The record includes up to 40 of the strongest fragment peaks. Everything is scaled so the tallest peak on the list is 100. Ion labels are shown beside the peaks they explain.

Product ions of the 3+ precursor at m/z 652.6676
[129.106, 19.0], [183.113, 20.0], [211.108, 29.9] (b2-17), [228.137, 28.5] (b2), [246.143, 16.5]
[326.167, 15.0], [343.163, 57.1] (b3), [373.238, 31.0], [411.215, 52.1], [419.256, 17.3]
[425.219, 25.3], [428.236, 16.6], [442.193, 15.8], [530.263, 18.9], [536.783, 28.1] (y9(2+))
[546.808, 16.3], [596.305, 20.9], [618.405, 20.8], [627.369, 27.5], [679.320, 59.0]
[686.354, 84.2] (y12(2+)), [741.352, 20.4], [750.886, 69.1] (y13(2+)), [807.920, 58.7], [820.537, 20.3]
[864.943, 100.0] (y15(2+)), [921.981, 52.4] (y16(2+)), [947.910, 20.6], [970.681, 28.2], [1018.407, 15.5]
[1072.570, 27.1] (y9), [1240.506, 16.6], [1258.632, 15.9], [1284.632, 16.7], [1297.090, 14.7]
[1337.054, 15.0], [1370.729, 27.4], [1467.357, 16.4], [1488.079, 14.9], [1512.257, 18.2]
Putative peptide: LNDLEDALQQAKE(me)DLAR
Confidence in the match: 20%
Alternatives: LNDLEDALQQAKED(me)LAR, 10%
Observed mass: 1954.981 Da

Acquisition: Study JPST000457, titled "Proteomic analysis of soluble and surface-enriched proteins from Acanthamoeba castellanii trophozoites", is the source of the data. The sample: organism: Acanthamoeba castellanii; material: trophozoite cells; method: SDS-PAGE gel bands, nanoESI LC-MS/MS. The peptides result from digestion with trypsin.